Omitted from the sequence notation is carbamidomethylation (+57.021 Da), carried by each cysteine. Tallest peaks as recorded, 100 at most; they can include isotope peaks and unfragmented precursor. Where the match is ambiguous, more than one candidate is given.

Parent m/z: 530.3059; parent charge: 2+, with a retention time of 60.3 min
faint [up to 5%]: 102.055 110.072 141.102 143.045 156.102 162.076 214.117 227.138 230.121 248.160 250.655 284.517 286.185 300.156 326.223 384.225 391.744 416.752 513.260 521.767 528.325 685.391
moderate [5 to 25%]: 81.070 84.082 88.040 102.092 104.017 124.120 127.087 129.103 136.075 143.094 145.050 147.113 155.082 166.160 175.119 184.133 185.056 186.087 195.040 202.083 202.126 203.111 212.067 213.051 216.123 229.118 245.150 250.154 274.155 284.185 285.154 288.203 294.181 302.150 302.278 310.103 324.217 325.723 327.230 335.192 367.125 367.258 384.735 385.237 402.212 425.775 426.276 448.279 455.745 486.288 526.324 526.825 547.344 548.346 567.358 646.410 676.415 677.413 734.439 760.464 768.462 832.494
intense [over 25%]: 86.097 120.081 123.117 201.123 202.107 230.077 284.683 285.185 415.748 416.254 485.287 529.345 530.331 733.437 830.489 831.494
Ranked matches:
- DIANVVLSTK (confidence 99%)
Mods: none
Elemental formula: C46H82N12O16
Precursor error: +0.1 ppm
Cleavages seen: 8 of 9
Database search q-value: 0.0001
Organism: Ectocarpus siliculosus
Identified fragments: 84.082 imm K-NH3, 86.097 imm L/I, 88.040 a1, 129.103 y1-H2O, 147.113 y1, 201.123 a2, 202.126 a2 isotope, 229.118 b2, 230.121 b2 isotope, 248.160 y2, 300.156 b3, 335.192 y3, 448.279 y4, 513.260 b5, 547.344 y5, 548.346 y5 isotope, 646.410 y6, 760.464 y7

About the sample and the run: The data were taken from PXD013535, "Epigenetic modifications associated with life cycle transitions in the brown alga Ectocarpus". The sample was taken from Ectocarpus siliculosus. Recorded for this sample: strain: Ec32; material: histones from isolated nuclei; extract: acid-extracted histones, SDS-PAGE gel band, protease digest. Proteins were digested with trypsin. MS/MS on Q Exactive HF-X, fragmentation by HCD.